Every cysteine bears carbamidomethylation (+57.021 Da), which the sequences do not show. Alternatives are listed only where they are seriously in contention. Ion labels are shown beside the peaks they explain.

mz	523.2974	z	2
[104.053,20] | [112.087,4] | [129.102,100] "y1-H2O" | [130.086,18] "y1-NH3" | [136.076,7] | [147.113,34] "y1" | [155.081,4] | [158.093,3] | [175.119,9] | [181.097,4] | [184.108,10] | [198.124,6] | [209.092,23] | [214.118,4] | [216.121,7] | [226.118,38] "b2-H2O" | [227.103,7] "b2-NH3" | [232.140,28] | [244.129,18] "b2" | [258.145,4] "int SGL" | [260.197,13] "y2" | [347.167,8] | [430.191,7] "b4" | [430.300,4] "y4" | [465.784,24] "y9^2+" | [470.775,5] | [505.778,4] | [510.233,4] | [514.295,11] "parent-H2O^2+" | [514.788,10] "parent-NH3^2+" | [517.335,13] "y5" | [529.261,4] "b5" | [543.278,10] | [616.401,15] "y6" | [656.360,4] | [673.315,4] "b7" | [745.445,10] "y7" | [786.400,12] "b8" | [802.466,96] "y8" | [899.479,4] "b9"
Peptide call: DKGEVSGLIK [99%]
Calculated mass: 1044.5815 Da
Bonds covered: 9 of 9
Observed mass: 1044.580 Da
Residues whose order the peaks leave open: none

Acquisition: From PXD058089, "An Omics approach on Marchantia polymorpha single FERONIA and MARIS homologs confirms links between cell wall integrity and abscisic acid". Organism of origin: Marchantia polymorpha. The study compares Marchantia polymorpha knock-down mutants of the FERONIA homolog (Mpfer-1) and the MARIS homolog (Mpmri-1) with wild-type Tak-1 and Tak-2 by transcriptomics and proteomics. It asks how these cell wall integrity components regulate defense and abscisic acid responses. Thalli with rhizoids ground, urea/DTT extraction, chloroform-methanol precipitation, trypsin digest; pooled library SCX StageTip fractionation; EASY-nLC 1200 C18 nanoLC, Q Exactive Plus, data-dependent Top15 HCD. Experimental condition: run type: fraction series; material: thallus with rhizoids; pooled conditions: Tak-1, Tak-2, Mpfer-1, Mpmri-1; extract: strong cation exchange fractionation; fraction: SCX fraction 7. Digest: trypsin. The spectra come from Q Exactive Plus, and fragmentation was by HCD.